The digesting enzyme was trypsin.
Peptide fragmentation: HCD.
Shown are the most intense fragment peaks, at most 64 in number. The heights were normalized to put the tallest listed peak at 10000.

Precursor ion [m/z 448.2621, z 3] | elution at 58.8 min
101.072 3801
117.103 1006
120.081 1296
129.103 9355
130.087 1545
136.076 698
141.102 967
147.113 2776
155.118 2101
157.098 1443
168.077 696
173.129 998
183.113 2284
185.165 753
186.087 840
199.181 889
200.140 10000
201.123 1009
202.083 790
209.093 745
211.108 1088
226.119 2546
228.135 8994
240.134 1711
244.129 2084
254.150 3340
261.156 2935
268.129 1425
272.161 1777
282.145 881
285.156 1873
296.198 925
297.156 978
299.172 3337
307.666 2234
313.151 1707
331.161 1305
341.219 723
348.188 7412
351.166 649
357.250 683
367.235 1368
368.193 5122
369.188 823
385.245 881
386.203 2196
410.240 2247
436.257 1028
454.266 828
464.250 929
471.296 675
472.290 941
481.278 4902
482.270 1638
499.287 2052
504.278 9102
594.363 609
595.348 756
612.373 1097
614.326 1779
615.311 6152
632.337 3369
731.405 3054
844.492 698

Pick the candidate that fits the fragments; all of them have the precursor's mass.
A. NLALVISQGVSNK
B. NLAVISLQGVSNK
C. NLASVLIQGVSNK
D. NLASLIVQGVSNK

(D)
b and y ions matched: 7 for A, 7 for B, 8 for C and 12 for D.

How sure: 99%
Assignments: 101.072 [imm Q]; 129.103 [y1-H2O]; 130.087 [y1-NH3]; 147.113 [y1]; 157.098 [int(GV)]; 173.129 [int(SL-CO)]; 183.113 [int(SL-H2O)]; 186.087 [int(QG)]; 200.140 [a2]; 201.123 [int(SL)]; 202.083 [int(SN)]; 211.108 [b2-NH3]; 228.135 [b2]; 244.129 [y2-NH3]; 254.150 [int(LAS-H2O)]; 261.156 [y2]; 272.161 [int(LAS)]; 282.145 [b3-NH3]; 285.156 [int(VQG)]; 299.172 [b3]; 307.666 [y6-H2O²⁺]; 331.161 [y3-NH3]; 341.219 [int(IVQ)]; 348.188 [y3]; 368.193 [b4-H2O]; 385.245 [int(LASL)]; 386.203 [b4]; 471.296 [a5]; 481.278 [b5-H2O]; 499.287 [b5]; 504.278 [y5]; 594.363 [b6-H2O]; 595.348 [b6-NH3]; 612.373 [b6]; 614.326 [y6-H2O]; 615.311 [y6-NH3]; 632.337 [y6]; 731.405 [y7]; 844.492 [y8]